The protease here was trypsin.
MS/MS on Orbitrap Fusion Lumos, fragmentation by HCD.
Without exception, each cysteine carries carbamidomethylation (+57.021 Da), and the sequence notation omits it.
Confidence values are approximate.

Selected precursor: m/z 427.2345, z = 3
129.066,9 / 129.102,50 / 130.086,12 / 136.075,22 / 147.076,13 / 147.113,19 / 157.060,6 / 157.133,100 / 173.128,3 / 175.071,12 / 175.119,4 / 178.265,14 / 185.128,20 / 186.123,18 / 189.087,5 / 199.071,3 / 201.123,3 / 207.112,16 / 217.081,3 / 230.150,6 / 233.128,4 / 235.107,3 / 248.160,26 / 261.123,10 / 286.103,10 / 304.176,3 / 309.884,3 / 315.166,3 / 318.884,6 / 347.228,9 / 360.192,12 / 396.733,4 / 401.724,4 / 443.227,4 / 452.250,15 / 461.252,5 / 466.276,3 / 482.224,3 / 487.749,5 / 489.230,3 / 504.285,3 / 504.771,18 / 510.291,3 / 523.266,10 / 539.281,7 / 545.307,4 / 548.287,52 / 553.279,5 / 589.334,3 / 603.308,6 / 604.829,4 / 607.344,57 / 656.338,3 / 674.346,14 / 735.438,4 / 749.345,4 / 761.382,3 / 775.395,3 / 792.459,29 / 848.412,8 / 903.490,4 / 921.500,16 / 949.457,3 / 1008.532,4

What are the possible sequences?
ALSSEGKPYVTK
ID confidence: very strong, 99%

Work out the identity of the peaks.
a_2 157.13
y_5 607.34
y_10^2 548.29
y_1-H2O 129.10
y_7 792.46
y_2 248.16
immonium Y 136.08
b_2 185.13
y_1 147.11
y_9^2 504.77
internal GK 186.12
y_8 921.50
y_8-H2O^2 452.25
internal SS-CO 147.08
y_1-NH3 130.09
internal SS 175.07
internal PYV 360.19
internal PY 261.12
y_3 347.23
y_10-H2O^2 539.28
internal SS-H2O 157.06
y_2-H2O 230.15
y_8^2 461.25
internal SE-CO 189.09
y_7^2 396.73
y_6 735.44
y_8-H2O 903.49
y_11^2 604.83
y_9 1008.53
internal PY-CO 233.13
internal LS 201.12
y_4 510.29
internal SE 217.08
internal EGK 315.17
y_5-H2O 589.33
y_5^2 304.18
internal SE-H2O 199.07
internal LS-CO 173.13

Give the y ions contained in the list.
y1, y2, y3, y4, y5, y6, y7, y8, y9, y10 and y11.